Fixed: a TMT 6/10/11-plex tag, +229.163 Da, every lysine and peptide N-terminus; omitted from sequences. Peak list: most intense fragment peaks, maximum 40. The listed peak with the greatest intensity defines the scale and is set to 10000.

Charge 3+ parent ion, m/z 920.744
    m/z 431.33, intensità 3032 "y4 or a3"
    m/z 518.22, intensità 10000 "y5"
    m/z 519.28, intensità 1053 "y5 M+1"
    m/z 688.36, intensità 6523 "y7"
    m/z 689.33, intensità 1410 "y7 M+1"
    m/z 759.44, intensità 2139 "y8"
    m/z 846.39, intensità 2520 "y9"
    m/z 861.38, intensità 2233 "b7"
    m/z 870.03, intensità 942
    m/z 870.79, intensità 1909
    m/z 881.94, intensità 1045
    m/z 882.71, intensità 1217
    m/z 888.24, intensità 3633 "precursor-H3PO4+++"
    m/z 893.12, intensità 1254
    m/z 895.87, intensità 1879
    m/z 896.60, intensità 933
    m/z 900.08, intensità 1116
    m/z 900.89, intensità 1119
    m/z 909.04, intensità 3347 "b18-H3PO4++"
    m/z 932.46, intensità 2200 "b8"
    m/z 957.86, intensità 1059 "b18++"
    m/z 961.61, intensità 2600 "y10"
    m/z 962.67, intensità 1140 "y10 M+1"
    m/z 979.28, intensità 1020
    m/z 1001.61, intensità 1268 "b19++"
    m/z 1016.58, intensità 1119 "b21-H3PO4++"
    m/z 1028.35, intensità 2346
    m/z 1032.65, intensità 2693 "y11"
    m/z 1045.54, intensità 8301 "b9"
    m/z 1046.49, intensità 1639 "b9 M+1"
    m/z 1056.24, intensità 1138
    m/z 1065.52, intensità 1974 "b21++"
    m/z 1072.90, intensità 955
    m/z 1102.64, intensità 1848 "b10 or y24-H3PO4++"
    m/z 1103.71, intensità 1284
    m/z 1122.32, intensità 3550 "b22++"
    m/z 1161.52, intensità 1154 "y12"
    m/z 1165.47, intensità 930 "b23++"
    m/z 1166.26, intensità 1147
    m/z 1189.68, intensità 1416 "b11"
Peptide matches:
1) AASDASEALGSGS[Phospho]ADEADSAGISGAQR 75%
2) AASDASEALGS[Phospho]GSADEADSAGISGAQR 25%
The site of the modification is ambiguous.
Taxon: Drosophila melanogaster; Precursor neutral mass: 2759.210 Da

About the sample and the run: The sample material stems from Drosophila melanogaster. The study examines how the calcium-activated phosphatase calcineurin regulates protein phosphorylation and abundance during egg stimulation in Drosophila. Mature oocytes and activated unfertilized eggs from control females and from females with germline calcineurin perturbation (CanB2 knockdown or constitutively active CnA) were compared by TMT10plex-labelled global proteomics and TiO2-enriched phosphoproteomics. Conditions of this sample: material: mature oocytes and activated unfertilized eggs (mixed in TMT set); extract: global proteome (high-pH reversed-phase fractions combined); mixed conditions: control and calcineurin-perturbed germline, oocyte and activated egg. Protease for the digest: trypsin. The mass spectrometer was Orbitrap Fusion. Fragment m/z values are accurate only to about 0.5.